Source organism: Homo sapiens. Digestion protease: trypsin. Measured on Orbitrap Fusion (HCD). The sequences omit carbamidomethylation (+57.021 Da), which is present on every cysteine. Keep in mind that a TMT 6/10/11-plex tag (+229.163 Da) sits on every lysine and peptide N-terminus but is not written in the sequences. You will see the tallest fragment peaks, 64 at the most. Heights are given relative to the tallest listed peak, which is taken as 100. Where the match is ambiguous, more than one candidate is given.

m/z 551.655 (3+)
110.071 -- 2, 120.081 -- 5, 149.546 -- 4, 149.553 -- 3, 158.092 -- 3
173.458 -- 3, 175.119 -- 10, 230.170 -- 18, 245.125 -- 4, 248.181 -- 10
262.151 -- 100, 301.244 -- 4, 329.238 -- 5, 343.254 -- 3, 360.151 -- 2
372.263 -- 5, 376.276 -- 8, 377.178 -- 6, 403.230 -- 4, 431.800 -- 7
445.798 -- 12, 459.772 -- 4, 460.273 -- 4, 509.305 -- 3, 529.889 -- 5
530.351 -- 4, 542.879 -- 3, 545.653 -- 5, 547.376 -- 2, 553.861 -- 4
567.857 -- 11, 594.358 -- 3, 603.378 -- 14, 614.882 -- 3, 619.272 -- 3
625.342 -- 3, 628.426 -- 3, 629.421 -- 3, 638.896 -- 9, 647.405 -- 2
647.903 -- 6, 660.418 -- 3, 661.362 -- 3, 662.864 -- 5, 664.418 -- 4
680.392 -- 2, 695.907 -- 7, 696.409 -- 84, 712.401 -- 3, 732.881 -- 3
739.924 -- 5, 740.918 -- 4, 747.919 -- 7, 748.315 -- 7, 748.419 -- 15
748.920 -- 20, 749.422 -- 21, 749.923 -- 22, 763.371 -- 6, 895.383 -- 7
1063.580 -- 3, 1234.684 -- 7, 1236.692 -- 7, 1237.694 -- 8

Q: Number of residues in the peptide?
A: It contains 11 residues.

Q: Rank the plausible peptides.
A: VGKFPFAAN(deam)SR (high)

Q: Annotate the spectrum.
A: 120.081 = immonium F, 158.092 = y1-17, 175.119 = y1, 230.170 = whole tag, 245.125 = y2-17, 262.151 = y2, 301.244 = a1, 329.238 = b1, 360.151 = y3-17, 372.263 = b3(2+), 377.178 = y3, 445.798 = b4(2+), 545.653 = precursor-18(3+), 567.857 = b6(2+), 603.378 = b7(2+), 638.896 = b8(2+), 662.864 = y10(2+), 696.409 = b9(2+), 739.924 = b10(2+), 763.371 = y7

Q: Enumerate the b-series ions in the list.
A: b1, b3, b4, b6, b7, b8, b9 and b10.

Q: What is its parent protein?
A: Dihydrolipoyl dehydrogenase, mitochondrial (DLD, P09622), residues 418 to 428.